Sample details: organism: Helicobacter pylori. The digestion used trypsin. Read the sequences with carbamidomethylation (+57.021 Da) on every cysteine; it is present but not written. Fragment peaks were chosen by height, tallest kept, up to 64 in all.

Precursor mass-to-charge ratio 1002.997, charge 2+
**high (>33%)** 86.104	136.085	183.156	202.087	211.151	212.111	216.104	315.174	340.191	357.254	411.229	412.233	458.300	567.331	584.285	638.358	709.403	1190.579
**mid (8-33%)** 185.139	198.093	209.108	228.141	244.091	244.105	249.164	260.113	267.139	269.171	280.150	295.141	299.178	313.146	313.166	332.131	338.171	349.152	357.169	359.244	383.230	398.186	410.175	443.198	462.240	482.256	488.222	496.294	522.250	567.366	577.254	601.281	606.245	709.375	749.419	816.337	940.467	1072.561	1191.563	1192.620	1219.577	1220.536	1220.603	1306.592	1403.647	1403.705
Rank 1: LDAGMLAIFFENDAHALR isolated at M+1, 85%; or something unlisted, 15%
Mods: none | Elemental formula: C90H138N24O26S | Calculated monoisotopic mass: 2002.9935 Da | Intensity explained: 15% | Bonds covered: 7 of 17 | Residues whose order the peaks leave open: L1-G4, A7-I8, F9-D13, A16-R18
Ion assignments: b4 357.169, y3 359.244, b5 488.222, y4 496.294, y5 567.331, b6 601.281, b11-H2O 1190.579, b11-H2O iso1 1191.563, y10 1219.577, y12 1403.705